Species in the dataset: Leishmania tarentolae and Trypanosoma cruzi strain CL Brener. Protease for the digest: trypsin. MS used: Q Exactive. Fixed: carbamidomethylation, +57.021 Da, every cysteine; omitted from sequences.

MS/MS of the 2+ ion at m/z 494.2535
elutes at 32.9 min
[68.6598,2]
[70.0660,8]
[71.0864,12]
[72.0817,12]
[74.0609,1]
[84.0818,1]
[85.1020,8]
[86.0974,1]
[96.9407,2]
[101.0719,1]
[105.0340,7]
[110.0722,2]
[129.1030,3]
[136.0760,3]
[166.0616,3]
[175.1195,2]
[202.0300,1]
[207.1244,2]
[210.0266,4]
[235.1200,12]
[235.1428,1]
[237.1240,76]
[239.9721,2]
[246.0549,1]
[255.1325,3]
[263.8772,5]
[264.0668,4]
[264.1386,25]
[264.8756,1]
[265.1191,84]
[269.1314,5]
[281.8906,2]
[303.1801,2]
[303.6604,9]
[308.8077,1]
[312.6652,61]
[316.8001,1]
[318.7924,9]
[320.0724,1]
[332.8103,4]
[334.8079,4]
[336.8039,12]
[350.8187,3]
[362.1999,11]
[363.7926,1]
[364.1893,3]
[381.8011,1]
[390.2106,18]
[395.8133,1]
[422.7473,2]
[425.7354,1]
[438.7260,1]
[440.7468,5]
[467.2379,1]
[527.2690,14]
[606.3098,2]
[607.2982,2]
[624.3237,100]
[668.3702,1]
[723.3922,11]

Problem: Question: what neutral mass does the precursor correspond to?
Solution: Using (m/z − 1.00728) × 2, the mass is 986.492 Da.

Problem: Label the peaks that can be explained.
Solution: y1 +R (175.1195), y3 +AG (303.1801), y4 +S (390.2106), y5 +H (527.2690), y5++ (264.1386), y6 +P (624.3237), y6++ (312.6652), y7 +V (723.3922), y7++ (362.1999), b2 +TY (265.1191), b3 +V (364.1893), y5-H2O++ (255.1325), y6-H2O (606.3098), y6-NH3 (607.2982), y6-H2O++ (303.6604), a1 (74.0609), a2 (237.1240), int(PH-CO) (207.1244), int(PH) (235.1200), immonium P (70.0660), immonium V (72.0817), immonium H (110.0722), immonium Y (136.0760)

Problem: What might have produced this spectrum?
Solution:
  TYVPHSAGR [99%]